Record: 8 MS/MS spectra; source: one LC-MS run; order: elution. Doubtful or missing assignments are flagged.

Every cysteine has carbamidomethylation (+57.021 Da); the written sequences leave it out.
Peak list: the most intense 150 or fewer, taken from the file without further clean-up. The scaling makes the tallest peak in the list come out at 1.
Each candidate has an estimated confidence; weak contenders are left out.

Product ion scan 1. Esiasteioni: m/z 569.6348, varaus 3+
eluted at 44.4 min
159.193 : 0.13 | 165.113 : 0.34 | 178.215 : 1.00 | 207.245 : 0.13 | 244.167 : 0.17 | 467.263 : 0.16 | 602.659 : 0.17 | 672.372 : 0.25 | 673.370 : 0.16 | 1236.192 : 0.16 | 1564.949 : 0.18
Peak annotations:
- y2 +PK, 244.167
- y6, 672.372
- y6 isotope, 673.370
Sequence: K[+114.0429]SNVSYKNPSLMPK
Estimated confidence: 35%
Lower-ranked matches: KSNVSYK[+114.0429]NPSLMPK [25%]; none of these [40%]

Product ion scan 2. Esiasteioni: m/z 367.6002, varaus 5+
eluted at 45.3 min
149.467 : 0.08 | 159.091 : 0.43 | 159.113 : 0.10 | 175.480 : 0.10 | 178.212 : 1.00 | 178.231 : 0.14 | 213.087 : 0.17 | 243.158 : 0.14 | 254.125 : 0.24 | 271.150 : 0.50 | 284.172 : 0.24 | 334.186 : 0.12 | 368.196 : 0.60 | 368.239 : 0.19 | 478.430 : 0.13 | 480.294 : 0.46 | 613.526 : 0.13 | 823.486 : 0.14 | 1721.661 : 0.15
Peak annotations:
- y2 +HK, 284.172
- y4 +PV, 480.294
- y6 +TK[+114.0429], 823.486
- b2 +RN, 271.150
- b2-NH3, 254.125
- a2, 243.158
- int PD, 213.087
- int PVH, 334.186
- imm. W, 159.091
Sequence: RNPDTQWITK[+114.0429]PVHK
Estimated confidence: 90%
Lower-ranked matches: none found
Mass error: +0.0 ppm
Explained intensity: 48%

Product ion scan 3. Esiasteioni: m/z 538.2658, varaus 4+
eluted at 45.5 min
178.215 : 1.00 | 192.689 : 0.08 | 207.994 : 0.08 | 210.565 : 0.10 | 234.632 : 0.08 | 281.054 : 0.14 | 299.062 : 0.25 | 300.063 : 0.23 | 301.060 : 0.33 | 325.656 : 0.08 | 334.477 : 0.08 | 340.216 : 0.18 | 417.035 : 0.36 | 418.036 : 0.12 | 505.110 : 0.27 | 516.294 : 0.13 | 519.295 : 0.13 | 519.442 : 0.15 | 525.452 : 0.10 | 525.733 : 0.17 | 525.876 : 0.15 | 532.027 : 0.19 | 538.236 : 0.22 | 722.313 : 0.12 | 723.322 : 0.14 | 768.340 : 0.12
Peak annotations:
- y4, 516.294
- y12++, 722.313
- b12++, 768.340
Sequence: HIK[+114.0429]TLSEAHEDCVNNIR
Estimated confidence: 60%
Lower-ranked matches: none of these [40%]

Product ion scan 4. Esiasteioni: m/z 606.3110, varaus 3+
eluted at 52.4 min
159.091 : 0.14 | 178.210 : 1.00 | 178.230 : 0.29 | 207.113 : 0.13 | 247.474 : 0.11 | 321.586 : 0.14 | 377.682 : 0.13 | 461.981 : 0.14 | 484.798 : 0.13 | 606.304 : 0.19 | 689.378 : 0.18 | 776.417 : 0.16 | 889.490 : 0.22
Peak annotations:
- y6, 689.378
- y7 +S, 776.417
- y8 +L, 889.490
- imm. W, 159.091
Sequence: EK[+114.0429]NQWQLSADDLKK
Estimated confidence: 60%
Lower-ranked matches: none of these [40%]

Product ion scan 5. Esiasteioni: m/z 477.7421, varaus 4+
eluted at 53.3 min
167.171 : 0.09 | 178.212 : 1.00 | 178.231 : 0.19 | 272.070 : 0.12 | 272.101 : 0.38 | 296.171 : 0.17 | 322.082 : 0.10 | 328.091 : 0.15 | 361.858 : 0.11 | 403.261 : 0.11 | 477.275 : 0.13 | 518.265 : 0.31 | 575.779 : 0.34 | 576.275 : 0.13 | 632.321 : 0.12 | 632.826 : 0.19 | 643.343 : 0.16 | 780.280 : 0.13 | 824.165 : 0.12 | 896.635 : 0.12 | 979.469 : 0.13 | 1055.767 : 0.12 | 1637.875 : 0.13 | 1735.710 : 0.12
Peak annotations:
- y4++, 296.171
- y8++, 518.265
- y9++ +D, 575.779
- y10++ +I, 632.321
Sequence: VSDTK[+114.0429]IDSIEDRYPR
Estimated confidence: 90%
Lower-ranked matches: none found
Mass error: +0.4 ppm
Explained intensity: 20%

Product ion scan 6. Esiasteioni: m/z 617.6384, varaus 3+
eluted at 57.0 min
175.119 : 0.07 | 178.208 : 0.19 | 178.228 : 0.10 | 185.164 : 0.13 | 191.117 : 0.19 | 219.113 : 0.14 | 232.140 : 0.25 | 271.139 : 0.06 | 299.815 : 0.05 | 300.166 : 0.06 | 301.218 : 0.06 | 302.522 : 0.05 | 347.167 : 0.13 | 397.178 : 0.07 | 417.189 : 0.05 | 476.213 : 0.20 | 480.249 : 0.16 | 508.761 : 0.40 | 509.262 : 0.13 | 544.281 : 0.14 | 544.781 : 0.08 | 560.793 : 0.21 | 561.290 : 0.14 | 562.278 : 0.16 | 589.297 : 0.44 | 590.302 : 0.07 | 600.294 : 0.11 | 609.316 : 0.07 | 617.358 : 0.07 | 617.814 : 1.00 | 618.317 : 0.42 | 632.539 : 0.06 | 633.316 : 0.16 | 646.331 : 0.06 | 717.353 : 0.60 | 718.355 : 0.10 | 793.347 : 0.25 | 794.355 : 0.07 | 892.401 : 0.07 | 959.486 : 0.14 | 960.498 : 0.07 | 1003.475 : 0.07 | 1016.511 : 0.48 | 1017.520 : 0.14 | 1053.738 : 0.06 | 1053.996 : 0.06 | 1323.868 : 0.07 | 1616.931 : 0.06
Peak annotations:
- y1 +R, 175.119
- y4 +CQV, 562.278
- y5 +A, 633.316
- y6 +C, 793.347
- y6++, 397.178
- y7 +V, 892.401
- b9, 959.486
- b9++, 480.249
- a2, 185.164
- y6 isotope, 794.355
- b9 isotope, 960.498
Sequence: VLGK[+114.0429]GGFGEVCACQVR
Estimated confidence: 90%
Lower-ranked matches: none found
Mass error: +0.3 ppm
Explained intensity: 17%

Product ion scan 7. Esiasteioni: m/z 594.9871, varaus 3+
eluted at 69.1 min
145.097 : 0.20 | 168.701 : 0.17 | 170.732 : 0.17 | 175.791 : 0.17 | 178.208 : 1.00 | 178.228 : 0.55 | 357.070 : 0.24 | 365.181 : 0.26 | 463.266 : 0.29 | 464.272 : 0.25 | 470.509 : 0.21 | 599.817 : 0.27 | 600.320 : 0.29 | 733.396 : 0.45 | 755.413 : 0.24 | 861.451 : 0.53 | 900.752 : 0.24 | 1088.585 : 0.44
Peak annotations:
- y5, 733.396
- y6 +Q, 861.451
- y8 +NL, 1088.585
- y9-H2O++, 599.817
- y9-NH3++, 600.320
- b4-H2O, 365.181
Sequence: [-17.0265]-QVATALQNLQTK[+114.0429]TNR
Estimated confidence: 60%
Lower-ranked matches: none of these [40%]

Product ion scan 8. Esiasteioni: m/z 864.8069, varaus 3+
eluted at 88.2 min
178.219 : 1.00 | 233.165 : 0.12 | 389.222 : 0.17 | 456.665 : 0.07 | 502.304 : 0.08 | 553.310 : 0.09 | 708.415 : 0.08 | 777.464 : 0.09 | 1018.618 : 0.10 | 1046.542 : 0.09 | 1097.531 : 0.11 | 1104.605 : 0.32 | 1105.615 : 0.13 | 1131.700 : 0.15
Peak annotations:
- y5, 777.464
- y7 +IQ, 1018.618
- y8 +L, 1131.700
- b3 +FIQ, 389.222
- b4 +L, 502.304
- a2, 233.165
Sequence: FIQLLSDQSDQSVLIQK[+114.0429]QIFK
Estimated confidence: 90%
Lower-ranked matches: none found
Mass error: +1.1 ppm
Explained intensity: 27%

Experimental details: Sample from Homo sapiens. Sample conditions: strain: HEK293T; material: cells; extract: K-ε-GG ubiquitin remnant peptide enrichment. Cleaved with trypsin. Acquisition details: instrument Orbitrap Fusion Lumos, fragmentation HCD.